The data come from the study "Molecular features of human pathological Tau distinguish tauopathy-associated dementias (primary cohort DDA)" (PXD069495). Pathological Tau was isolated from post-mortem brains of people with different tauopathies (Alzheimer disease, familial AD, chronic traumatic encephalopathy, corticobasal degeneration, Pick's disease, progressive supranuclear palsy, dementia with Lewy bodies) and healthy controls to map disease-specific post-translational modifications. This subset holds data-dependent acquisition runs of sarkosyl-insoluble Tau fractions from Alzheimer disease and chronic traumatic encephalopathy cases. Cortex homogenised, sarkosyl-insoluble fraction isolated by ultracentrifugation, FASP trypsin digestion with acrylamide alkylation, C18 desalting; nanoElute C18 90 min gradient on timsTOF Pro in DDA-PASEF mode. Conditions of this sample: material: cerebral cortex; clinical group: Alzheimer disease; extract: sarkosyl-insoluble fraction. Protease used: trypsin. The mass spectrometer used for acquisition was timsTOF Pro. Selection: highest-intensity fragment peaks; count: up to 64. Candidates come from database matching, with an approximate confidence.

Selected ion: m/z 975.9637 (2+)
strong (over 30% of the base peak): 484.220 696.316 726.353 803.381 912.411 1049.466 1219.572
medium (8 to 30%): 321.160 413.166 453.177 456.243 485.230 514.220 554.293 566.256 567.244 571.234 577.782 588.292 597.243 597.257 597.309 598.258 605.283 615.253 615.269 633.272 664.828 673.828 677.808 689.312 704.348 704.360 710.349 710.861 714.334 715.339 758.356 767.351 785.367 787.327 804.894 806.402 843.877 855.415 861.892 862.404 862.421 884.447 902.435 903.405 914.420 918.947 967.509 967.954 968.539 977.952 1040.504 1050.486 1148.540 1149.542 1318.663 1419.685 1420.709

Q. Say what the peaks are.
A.
mz,ion
321.160,y2
413.166,b4-H2O
484.220,y3
514.220,b5-H2O
566.256,y9-NH3 2+
597.309,y4
615.269,b6-H2O
633.272,b6
677.808,b13 2+
710.349,y12 2+
714.334,b7-H2O
726.353,y5
785.367,b8-H2O
803.381,b8
861.892,y15 2+
884.447,b9-H2O
902.435,b9
912.411,y7
1049.466,y8
1148.540,y9
1149.542,y9 isotope
1219.572,y10
1318.663,y11
1419.685,y12

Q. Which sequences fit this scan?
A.
- N[Deamidated]LDSTTVAVHGEEIYC[Propionamide]K (0.98)

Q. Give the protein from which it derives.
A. Cysteine and glycine-rich protein 1 (CSRP1, P21291), residues 43 to 59.

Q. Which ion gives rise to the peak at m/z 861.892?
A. What appears at m/z 861.892 is y15 2+, namely the last 15 residues (DSTTVAVHGEEIYCK), charge 2+.